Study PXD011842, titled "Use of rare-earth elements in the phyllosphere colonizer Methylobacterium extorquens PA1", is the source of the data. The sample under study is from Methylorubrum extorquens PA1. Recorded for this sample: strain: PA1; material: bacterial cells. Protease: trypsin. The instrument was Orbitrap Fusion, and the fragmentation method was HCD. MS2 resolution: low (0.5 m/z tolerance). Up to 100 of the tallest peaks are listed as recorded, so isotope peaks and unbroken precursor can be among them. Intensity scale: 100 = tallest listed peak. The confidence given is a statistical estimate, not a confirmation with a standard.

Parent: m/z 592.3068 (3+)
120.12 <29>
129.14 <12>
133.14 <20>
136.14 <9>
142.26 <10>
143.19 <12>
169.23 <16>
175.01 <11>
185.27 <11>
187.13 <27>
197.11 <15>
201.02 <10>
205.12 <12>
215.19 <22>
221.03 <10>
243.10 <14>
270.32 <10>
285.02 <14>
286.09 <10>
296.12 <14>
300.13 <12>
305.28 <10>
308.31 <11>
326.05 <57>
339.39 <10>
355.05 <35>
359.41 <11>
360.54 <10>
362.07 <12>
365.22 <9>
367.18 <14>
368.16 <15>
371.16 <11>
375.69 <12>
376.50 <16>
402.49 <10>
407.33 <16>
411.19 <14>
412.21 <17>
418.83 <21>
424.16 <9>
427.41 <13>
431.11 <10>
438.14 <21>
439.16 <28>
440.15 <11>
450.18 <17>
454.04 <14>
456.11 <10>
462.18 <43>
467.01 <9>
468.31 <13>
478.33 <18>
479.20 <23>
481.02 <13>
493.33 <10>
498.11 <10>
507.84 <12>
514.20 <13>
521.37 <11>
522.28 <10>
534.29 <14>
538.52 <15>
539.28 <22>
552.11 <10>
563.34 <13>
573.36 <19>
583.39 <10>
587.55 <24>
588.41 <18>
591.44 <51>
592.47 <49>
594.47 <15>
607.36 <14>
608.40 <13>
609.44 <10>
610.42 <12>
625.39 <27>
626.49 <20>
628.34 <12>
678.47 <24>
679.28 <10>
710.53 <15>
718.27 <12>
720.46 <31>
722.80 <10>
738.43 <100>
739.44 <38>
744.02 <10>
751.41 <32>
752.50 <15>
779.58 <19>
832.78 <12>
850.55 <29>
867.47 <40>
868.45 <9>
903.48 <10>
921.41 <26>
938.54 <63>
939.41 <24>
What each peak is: 462.18 y3, 867.47 y6, 938.54 y7, 187.13 b2, 300.13 b3, 625.39 b6, 573.36 y4-H2O, 478.33 b5-H2O, 607.36 b6-H2O, 720.46 y5-H2O or b7-H2O, 738.43 y5 or b7, 120.12 immonium F, 868.45 y6 isotope, 939.41 y7 isotope
Best hit: EGLPVEIVAEFETWR [99%]
Chemical formula: C82H123N19O25; Mass error: +2.7 ppm; Share of listed intensity explained: 25%; Bond coverage: 6 of 14; Precursor neutral mass: 1773.899 Da; Order not fixed by the main ion series: E1-G2, P4-E6, I7-V8, E10-E12, T13-R15